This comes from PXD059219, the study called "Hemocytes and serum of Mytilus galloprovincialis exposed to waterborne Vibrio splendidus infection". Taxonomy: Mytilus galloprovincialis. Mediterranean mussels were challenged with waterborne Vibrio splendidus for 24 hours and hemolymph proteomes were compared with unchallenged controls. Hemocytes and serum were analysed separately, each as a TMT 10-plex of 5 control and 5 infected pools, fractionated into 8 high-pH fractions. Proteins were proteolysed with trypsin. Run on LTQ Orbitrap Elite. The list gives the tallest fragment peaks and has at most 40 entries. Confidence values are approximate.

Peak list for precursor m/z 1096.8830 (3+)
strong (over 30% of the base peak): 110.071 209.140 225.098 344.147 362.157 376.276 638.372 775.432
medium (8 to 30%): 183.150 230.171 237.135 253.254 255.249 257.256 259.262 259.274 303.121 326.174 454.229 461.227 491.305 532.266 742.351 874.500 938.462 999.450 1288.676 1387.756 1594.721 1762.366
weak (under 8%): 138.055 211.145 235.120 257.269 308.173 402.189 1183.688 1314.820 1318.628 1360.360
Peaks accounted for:
376.276 → y(1) +K[TMT6plex]
491.305 → y(2) +D
638.372 → y(3) +F
775.432 → y(4) +H
874.500 → y(5) +V
1288.676 → y(9)
1387.756 → y(10) +V
225.098 → b(2) +SH
362.157 → b(3) +H
461.227 → b(4) +V
532.266 → b(5) +A
344.147 → b(3)-H2O
183.150 → internal-PI-CO
209.140 → internal-HV-CO
211.145 → internal-PI
235.120 → internal-HP
237.135 → internal-HV
308.173 → internal-HVA
454.229 → internal-PIEN
110.071 → imm(H)
230.171 → cleaved tag
Interpretation: SHHVAFSAELTHPIENMVADEVVHFDK[TMT6plex] (0.90)
Elemental formula: C144[13C]4H223N38[15N]O44S; Matched intensity: 73%; Bond coverage: 11 of 26; Order not fixed by the main ion series: S1-H2, F6-M17, A19-V22